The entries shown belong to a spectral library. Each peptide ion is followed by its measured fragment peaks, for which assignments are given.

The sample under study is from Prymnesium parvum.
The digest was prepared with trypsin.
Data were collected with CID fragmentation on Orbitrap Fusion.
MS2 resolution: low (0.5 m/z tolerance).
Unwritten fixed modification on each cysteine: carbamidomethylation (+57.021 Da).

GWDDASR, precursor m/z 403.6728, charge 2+
BEGIN PEAKS
132.1 <0.06>
157.2 <0.02>
166.1 <0.02>
175.2 <0.05> [y1]
176.2 <0.02>
185.1 <0.03>
187.1 <0.05>
189.2 <0.01>
199.1 <0.02>
203.1 <0.02>
209.1 <0.02>
216.1 <0.22> [a2]
220.1 <0.04>
226.0 <0.01>
227.1 <0.01>
231.1 <0.04>
237.1 <0.15>
238.1 <0.02>
242.1 <0.02>
244.1 <0.69> [b2]
244.6 <0.01>
262.2 <0.05> [y2]
288.2 <0.03>
296.3 <0.01>
308.2 <0.03>
333.2 <0.05> [y3]
353.8 <0.04>
354.2 <0.04>
359.2 <0.13> [b3]
368.4 <0.02>
375.2 <0.02> [y6^2]
385.2 <0.04>
385.7 <0.04>
386.3 <0.05>
392.9 <0.01>
394.2 <0.08>
394.7 <0.17> [p-H2O^2]
421.3 <0.01>
448.2 <0.18> [y4]
462.3 <0.02>
474.1 <0.04> [b4]
498.4 <0.02>
499.4 <0.01>
527.3 <0.01>
545.3 <0.05>
563.3 <1.00> [y5]
564.2 <0.01> [y5 M+1]
569.4 <0.18>
570.4 <0.06>
575.4 <0.06>
576.3 <0.01>
619.2 <0.01>
621.4 <0.04>
632.3 <0.01>
650.4 <0.01>
END PEAKS
How sure: 99%

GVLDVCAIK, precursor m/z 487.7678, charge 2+
BEGIN PEAKS
147.1 <0.10> [y1]
148.2 <0.02>
157.1 <0.22> [b2]
158.2 <0.05>
204.1 <0.02>
225.2 <0.09>
226.2 <0.03>
232.1 <0.02>
260.2 <0.09> [y2]
261.2 <0.04>
270.2 <0.21> [b3]
271.1 <0.08>
331.3 <0.05> [y3]
332.3 <0.02>
345.1 <0.02>
346.2 <0.02>
371.3 <0.03>
372.2 <0.02>
385.2 <0.09> [b4]
386.3 <0.05>
389.1 <0.03>
409.7 <0.08> [y7^2]
410.3 <0.57>
410.8 <0.19>
417.2 <0.13>
456.4 <0.02>
457.2 <0.04>
460.2 <0.02>
462.2 <0.04>
463.3 <0.03>
466.2 <0.02> [b5-H2O]
467.2 <0.04>
470.2 <0.02>
476.8 <0.02>
479.3 <0.14>
479.8 <0.09> [p-NH3^2]
482.6 <0.02>
501.8 <0.02>
543.4 <0.02>
560.2 <0.09>
560.5 <0.04>
589.4 <0.03>
590.4 <0.07> [y5]
591.4 <0.12>
592.4 <0.06>
639.8 <0.03>
640.3 <0.04>
644.3 <0.02> [b6]
645.3 <0.03>
675.4 <0.02>
676.5 <0.02>
705.4 <0.20> [y6]
706.4 <0.49>
707.3 <0.16>
716.4 <0.06>
717.4 <0.02>
741.6 <0.02>
789.5 <0.02>
818.4 <0.16> [y7]
819.5 <1.00>
820.5 <0.38>
828.5 <0.08> [b8]
829.4 <0.43>
830.4 <0.16>
END PEAKS
How sure: 99%